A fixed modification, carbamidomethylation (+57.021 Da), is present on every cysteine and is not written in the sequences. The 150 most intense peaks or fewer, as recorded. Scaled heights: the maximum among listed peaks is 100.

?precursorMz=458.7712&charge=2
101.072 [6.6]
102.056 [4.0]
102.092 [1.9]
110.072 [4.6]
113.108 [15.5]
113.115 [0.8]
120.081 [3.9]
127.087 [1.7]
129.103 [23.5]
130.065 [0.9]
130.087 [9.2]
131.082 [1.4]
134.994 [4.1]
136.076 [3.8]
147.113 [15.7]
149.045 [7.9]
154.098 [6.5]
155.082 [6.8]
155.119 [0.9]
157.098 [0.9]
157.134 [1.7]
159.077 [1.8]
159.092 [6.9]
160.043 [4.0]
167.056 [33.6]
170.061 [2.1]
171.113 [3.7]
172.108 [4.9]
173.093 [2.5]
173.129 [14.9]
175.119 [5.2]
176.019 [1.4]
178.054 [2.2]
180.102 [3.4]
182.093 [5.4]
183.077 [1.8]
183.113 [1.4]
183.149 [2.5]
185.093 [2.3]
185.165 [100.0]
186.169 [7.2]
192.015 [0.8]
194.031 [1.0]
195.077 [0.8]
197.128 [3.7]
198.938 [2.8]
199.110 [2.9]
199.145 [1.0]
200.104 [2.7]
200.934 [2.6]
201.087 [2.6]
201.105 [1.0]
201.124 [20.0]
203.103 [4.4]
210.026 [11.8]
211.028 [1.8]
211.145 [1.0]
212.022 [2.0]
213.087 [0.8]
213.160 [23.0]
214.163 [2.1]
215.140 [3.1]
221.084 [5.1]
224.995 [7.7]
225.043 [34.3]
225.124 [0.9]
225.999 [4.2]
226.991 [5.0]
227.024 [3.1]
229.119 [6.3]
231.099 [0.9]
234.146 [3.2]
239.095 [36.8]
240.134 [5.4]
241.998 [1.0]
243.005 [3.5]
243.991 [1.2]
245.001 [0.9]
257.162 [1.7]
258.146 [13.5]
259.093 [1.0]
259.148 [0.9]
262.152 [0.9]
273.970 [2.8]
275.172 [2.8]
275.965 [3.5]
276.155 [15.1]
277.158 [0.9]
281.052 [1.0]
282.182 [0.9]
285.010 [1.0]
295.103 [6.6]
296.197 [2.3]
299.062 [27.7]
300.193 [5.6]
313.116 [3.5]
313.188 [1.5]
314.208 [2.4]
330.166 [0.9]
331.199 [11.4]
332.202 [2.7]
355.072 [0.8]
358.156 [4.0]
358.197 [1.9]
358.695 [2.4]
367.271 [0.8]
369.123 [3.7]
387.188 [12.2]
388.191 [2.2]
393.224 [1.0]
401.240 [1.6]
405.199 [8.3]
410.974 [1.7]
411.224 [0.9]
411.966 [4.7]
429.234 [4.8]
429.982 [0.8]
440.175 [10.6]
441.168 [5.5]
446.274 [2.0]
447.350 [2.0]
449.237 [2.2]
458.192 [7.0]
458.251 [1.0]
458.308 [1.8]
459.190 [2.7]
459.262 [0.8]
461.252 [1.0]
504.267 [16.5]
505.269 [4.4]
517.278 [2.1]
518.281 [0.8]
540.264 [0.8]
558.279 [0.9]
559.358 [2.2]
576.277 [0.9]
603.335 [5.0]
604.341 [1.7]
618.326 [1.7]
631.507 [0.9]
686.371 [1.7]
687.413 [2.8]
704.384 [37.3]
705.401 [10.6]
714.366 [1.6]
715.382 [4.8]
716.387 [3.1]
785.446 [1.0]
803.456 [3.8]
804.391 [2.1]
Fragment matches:
147.11  y1
276.16  y2
405.20  y3
504.27  y4
603.34  y5
704.38  y6
803.46  y7
213.16  b2
314.21  b3
129.10  y1-H2O
130.09  y1-NH3
258.15  y2-H2O
387.19  y3-H2O
686.37  y6-H2O
785.45  y7-H2O
393.22  y7-H2O++
296.20  b3-H2O
185.17  a2
282.18  internal VTV-H2O
300.19  internal VTV
429.23  internal TVVE
102.06  imm E
186.17  a2 M+1
214.16  b2 M+1
259.15  y2-H2O M+1
277.16  y2 M+1
388.19  y3-H2O M+1
505.27  y4 M+1
604.34  y5 M+1
Top candidate: LVTVVEEK
Conf.: 99%
Mods: none | Formula: C41H73N9O14 | Theoretical neutral mass: 915.5277 Da | Mass error: +0.2 ppm | Intensity explained: 39% | Bonds covered: 7 of 7 | Protein match: Helicase SRCAP (SRCAP, Q6ZRS2) | Observed mass: 915.528 Da

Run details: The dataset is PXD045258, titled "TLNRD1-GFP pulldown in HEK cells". The material is from Homo sapiens. Conditions of this sample: strain: HEK293T; material: cell lysate; genotype: transient expression of GFP; treatment: GFP bait (control); medium: DMEM with 10% fetal bovine serum; extract: GFP-Trap pulldown. Protease used: trypsin. Which instrument and fragmentation? Orbitrap Fusion Lumos and HCD.